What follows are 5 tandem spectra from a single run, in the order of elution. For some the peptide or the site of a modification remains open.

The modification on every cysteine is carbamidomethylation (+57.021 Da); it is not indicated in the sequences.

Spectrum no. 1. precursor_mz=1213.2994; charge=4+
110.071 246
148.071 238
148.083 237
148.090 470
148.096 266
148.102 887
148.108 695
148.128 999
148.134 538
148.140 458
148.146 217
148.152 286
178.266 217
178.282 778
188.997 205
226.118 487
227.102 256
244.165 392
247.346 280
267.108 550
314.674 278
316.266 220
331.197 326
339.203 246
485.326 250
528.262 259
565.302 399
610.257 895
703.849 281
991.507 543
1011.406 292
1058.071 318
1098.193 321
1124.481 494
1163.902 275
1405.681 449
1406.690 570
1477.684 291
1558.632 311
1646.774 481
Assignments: none
Best hit: none found

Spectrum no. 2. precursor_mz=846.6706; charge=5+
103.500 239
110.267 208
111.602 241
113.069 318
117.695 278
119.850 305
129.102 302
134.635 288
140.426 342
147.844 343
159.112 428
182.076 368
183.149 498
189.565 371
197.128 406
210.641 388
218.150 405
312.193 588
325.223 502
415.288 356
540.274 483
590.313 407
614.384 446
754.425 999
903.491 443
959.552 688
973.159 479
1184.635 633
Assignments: none
Best hit: unassigned

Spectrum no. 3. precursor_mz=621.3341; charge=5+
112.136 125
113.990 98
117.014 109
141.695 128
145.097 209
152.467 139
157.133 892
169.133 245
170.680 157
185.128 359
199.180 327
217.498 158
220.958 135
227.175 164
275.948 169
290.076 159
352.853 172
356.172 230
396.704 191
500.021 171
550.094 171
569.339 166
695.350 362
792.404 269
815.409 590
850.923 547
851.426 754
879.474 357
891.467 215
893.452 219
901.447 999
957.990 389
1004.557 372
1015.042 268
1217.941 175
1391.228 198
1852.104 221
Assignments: 815.409: y13^2+, 850.923: y14^2+, 901.447: y15^2+, 957.990: y16^2+, 185.128: b2, 879.474: b8, 157.133: a2, 356.172: internal AFH, 851.426: y14^2+ 13C
Best hit: ALAFHPIEPVLITASEDHTLKMWNLQK
Certainty: 0.60

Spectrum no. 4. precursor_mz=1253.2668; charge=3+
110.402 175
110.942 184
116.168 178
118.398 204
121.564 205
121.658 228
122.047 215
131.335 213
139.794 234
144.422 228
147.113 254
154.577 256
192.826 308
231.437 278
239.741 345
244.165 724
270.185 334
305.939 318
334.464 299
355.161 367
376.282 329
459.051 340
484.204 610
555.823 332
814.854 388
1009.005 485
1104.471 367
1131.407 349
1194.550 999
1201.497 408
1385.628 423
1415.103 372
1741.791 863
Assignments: 147.113: y1, 244.165: y2, 1194.550: y10, 1009.005: y17^2+, 1201.497: b11, 1385.628: b13, 814.854: b15^2+, 1741.791: b16, 1104.471: b20-NH3^2+, 355.161: internal PEQ, 484.204: internal PEQE
Best hit: EERGEAVDEGEIAENLPEQEILIQSVCETM[Oxidation]VPK
Certainty: 0.60

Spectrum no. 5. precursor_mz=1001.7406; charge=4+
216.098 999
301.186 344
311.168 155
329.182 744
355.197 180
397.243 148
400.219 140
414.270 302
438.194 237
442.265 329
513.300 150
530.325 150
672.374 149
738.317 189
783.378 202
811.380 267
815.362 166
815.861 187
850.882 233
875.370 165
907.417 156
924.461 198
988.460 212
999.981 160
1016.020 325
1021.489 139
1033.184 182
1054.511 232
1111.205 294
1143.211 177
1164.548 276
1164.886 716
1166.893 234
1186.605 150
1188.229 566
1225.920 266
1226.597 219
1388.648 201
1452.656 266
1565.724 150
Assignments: 738.317: y6, 875.370: y7, 438.194: y7^2+, 988.460: y8, 1452.656: y12, 1565.724: y13, 783.378: y13^2+, 1016.020: y18^2+, 1021.489: y27^3+, 1054.511: y28^3+, 1111.205: y30^3+, 1164.548: y31^3+, 1188.229: y32^3+, 1225.920: y33^3+, 216.098: b3, 329.182: b4, 442.265: b5, 513.300: b6, 811.380: y7-CH4SO, 924.461: y8-CH4SO, 1388.648: y12-CH4SO, 311.168: b4-H2O, 301.186: a4, 414.270: a5, 1164.886: y31^3+ 13C
Best hit: SGALLACGIVNSGVRNECDPALALLSDYVLHNSNTM[Oxidation]R
Certainty: 0.90
Modified residues: oxidation on M36
Monoisotopic mass: 4002.9350 Da
Taxon: Homo sapiens

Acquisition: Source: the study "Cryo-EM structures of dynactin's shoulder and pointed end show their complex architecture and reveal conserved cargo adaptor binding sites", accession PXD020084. Material from Homo sapiens was analysed. Purified dynactin crosslinked with BS3, acetone precipitated, reduced, alkylated, Lys-C/trypsin digested; crosslinks enriched by SCX or peptide SEC fractionation; nanoLC on 50 cm EASY-Spray column, Orbitrap Fusion Lumos data-dependent acquisition. Experimental condition: run type: fraction series; material: purified dynactin complex from brain; treatment: BS3 crosslinking; dose: 1.5 mM BS3; time: 2 hours crosslinking at 4 °C; extract: peptide size exclusion crosslink enrichment; fraction: SEC fraction 8. Proteolytic enzyme: trypsin. Measurements were performed with Orbitrap Fusion Lumos as the instrument.